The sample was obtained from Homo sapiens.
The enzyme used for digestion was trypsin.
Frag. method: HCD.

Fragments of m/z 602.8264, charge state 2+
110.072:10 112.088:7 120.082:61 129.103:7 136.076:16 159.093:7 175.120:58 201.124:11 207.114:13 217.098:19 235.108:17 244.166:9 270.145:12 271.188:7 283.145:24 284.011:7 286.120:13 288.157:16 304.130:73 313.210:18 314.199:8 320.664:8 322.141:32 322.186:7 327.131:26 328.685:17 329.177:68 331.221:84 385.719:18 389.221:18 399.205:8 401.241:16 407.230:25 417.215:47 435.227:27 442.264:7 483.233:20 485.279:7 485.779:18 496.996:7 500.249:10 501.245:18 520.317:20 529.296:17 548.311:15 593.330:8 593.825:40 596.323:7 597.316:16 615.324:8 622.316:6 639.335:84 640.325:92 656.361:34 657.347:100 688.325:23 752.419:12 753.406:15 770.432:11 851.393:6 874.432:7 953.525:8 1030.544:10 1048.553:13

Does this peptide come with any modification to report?
Yes; deamidation on N9.

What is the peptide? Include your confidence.
FSSLLPGGN[Deamidated]RR
Posterior probability: 0.99

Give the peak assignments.
- 175.120: y1
- 331.221: y2
- 657.347: y6
- 329.177: y6++
- 770.432: y7
- 385.719: y7++
- 442.264: y8++
- 485.779: y9++
- 529.296: y10++
- 235.108: b2
- 322.141: b3
- 435.227: b4
- 548.311: b5
- 874.432: b9
- 1030.544: b10
- 313.210: y2-H2O
- 314.199: y2-NH3
- 640.325: y6-NH3
- 320.664: y6-NH3++
- 753.406: y7-NH3
- 953.525: y9-NH3
- 217.098: b2-H2O
- 304.130: b3-H2O
- 417.215: b4-H2O
- 207.114: a2
- 407.230: a4
- 520.317: a5
- 593.825: prec-H2O++
- 201.124: internal-SL
- 270.145: internal-SSL-H2O
- 288.157: internal-SSL
- 327.131: internal-PGGN[Deamidated]
- 401.241: internal-SSLL
- 483.233: internal-PGGN[Deamidated]R
- 112.088: immonium R-NH3
- 120.082: immonium F

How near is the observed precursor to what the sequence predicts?
The error is +1.8 ppm relative to the theoretical m/z of 602.8253.

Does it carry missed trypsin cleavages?
1, on the C-terminal side of R10.